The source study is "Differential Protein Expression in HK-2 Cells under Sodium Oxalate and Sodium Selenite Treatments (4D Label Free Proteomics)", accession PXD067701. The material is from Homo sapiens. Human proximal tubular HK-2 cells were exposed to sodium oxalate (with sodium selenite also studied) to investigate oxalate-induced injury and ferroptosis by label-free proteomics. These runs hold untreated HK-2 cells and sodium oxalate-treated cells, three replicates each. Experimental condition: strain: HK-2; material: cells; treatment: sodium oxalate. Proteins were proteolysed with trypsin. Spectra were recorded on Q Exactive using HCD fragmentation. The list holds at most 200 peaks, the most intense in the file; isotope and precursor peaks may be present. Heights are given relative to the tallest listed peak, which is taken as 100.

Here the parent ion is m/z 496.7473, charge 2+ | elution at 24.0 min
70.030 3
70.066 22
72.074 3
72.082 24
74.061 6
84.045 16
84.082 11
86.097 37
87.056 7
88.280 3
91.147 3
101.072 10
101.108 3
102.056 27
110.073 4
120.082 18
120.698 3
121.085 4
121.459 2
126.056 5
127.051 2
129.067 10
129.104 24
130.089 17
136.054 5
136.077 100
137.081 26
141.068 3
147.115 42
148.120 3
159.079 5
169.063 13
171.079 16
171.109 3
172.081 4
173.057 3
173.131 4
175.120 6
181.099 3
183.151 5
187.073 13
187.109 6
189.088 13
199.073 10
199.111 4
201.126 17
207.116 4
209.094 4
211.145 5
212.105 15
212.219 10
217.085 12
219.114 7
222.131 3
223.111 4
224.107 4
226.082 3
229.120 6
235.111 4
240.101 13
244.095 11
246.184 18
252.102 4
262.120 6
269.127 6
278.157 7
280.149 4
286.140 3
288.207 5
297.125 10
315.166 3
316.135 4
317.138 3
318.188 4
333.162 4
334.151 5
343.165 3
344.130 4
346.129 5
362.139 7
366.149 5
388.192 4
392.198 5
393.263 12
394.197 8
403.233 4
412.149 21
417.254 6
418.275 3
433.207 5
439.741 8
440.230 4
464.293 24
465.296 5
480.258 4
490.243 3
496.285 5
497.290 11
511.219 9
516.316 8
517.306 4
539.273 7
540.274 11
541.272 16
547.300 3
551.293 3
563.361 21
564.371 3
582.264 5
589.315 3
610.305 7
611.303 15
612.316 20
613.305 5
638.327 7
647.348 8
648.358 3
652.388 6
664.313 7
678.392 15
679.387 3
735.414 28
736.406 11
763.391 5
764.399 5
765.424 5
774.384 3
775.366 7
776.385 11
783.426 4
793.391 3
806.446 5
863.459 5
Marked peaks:
y1+ +R	175.120
y2+ +L	288.207
y3+ +E	417.254
y4+ +V	516.316
y5+ +M	647.348
y6+ +E	776.385
b2+ +TD	217.085
b3+ +E	346.129
b2-H2O+	199.073
a1+	74.061
a2+	189.088
imm(V)	72.082
imm(E-H2O)	84.045
imm(L/I)	86.097
imm(E)	102.056
Possible peptides:
- TDEMVELR: 0.75
Neutral mass: 991.480 Da